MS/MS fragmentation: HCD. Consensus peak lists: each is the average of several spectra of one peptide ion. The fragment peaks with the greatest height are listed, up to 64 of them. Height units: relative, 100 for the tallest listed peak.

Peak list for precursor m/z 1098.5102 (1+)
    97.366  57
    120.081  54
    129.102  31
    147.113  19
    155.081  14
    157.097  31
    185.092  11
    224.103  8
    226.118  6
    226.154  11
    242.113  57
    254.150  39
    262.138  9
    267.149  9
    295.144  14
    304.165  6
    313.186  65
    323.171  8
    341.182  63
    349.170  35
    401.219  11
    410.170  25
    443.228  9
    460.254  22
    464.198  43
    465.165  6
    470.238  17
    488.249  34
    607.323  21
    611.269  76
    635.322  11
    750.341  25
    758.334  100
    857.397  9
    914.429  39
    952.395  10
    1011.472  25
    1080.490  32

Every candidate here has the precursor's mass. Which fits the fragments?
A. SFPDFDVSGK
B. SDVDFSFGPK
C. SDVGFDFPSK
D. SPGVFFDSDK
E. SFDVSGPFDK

Select D (SPGVFFDSDK). b and y ions matched in the spectrum: 3 for A, 3 for B, 3 for C, 16 for D and 4 for E.

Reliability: secure, 99%
Ions assigned: 120.081 immonium F, 129.102 y1-H2O, 147.113 y1, 155.081 internal-PG, 157.097 a2, 185.092 b2, 242.113 b3, 254.150 internal-PGV, 262.138 y2, 267.149 internal-FF-CO, 295.144 internal-FF, 304.165 internal-GVF, 313.186 a4, 341.182 b4, 349.170 y3, 401.219 internal-PGVF, 410.170 internal-FFD, 460.254 a5, 464.198 y4, 465.165 internal-FDSD, 470.238 b5-H2O, 488.249 b5, 607.323 a6, 611.269 y5, 635.322 b6, 750.341 b7, 758.334 y6, 857.397 y7, 914.429 y8, 952.395 b9, 1011.472 y9, 1080.490 precursor-H2O